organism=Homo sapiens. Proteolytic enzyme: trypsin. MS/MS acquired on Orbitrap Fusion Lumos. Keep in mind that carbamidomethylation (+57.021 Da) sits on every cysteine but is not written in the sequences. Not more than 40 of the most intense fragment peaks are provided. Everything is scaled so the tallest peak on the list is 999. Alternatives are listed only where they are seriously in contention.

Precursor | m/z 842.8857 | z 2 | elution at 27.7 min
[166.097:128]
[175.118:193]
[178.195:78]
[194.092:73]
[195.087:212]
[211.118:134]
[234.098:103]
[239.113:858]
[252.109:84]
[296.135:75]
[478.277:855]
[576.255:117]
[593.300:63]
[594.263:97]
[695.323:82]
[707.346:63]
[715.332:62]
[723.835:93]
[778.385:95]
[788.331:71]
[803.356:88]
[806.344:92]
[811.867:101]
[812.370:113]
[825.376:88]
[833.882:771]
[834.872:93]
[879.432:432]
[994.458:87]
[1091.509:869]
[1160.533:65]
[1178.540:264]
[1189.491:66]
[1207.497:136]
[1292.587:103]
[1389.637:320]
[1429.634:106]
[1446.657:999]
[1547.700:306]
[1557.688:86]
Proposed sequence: HTGPNSPDTANDGFVR
How sure: 99%
Molecular formula: C70H105N23O26
Precursor error: -1.9 ppm
Share of listed intensity explained: 85%
Bonds covered: 13 of 15
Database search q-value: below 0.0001
Order taken from the database: G13-V15
Fragment assignments: y1 175.12; y4 478.28; y5 593.30; y6 707.35; y7 778.39; y8 879.43; y9 994.46; y10 1091.51; y11 1178.54; y12 1292.59; y13 1389.64; y13++ 695.32; y14 1446.66; y14++ 723.84; y15 1547.70; b2 239.11; b3 296.14; b6 594.26; b8 806.34; b12 1207.50; y11-H2O 1160.53; y14-NH3 1429.63; b6-H2O 576.26; b8-H2O 788.33; b12-H2O 1189.49; a2 211.12; precursor-H2O++ 833.88